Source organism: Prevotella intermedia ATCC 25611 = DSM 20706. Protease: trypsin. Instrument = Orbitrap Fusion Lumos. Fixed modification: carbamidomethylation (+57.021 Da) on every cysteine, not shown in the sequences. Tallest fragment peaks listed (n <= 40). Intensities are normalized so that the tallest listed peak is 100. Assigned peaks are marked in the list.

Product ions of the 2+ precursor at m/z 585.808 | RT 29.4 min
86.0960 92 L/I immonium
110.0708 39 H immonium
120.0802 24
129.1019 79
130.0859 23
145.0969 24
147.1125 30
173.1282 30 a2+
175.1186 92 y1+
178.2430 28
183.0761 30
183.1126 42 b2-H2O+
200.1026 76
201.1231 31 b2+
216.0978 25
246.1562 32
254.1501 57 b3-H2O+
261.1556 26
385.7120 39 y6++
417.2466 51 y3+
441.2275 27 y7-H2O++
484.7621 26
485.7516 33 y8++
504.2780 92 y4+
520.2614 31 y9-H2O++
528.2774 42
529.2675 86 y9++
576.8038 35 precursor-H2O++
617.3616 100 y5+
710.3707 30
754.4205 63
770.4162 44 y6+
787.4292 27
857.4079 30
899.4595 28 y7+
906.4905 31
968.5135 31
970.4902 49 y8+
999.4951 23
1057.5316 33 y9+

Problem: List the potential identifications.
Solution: ISAEH(ox)LSIER - 0.90